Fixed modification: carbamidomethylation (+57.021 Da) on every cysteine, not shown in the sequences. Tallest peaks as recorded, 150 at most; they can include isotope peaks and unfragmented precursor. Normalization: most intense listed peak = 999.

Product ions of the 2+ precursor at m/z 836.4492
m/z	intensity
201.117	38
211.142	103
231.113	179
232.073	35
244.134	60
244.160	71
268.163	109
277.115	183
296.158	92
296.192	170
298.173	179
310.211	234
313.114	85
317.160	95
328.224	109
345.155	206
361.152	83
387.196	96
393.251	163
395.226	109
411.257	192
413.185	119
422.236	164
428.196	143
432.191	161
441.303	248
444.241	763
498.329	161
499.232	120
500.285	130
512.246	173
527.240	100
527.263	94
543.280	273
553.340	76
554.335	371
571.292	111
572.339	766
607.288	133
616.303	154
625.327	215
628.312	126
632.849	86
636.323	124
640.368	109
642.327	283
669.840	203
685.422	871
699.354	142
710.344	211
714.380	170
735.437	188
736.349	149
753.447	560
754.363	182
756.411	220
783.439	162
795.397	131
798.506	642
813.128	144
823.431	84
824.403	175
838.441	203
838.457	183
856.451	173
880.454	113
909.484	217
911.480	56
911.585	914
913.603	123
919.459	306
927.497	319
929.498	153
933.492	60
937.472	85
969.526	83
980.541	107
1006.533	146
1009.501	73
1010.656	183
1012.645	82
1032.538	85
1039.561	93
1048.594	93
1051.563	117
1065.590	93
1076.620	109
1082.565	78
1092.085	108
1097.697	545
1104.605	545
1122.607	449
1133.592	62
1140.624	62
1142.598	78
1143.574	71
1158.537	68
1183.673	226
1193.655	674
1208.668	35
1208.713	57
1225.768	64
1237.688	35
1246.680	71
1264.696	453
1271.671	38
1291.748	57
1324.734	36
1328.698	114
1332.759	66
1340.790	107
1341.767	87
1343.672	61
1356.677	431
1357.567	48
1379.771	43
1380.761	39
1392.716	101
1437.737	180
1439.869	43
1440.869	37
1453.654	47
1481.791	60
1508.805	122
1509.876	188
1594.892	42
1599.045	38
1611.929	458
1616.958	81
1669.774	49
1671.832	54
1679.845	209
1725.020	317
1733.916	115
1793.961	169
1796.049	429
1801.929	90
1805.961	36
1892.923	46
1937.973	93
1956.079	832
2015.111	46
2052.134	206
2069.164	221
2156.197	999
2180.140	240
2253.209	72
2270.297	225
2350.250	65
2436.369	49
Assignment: LTLLGGPTPNTGAALEF
Probability correct: 0.99
Modified residues: none
Monoisotopic mass: 1670.8879 Da
Error: -2.4 ppm
Cleavages seen: 8 of 16
Source protein: Collagen alpha-3(VI) chain (Col6a3, E9PWQ3)
Residues: 1095-1111
Measured neutral mass: 1670.884 Da
Peak annotations:
919.459: y9
328.224: b3
441.303: b4
498.329: b5
753.447: b8
1065.590: b11
1122.607: b12
1193.655: b13
1264.696: b14
277.115: y2-H2O
310.211: b3-H2O
735.437: b8-H2O
1104.605: b12-H2O
1246.680: b14-H2O

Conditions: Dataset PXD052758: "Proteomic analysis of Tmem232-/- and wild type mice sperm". The sample was taken from Mus musculus. Sample details: material: sperm from caudal epididymis; time: 8 weeks old; multiplexed genotypes: Tmem232 knockout and wild type. Digestion of the proteins employed trypsin. Instrument for these spectra: timsTOF Pro. These are deconvoluted peaks, so an ion of higher charge, the precursor included, can appear at its 1+ m/z.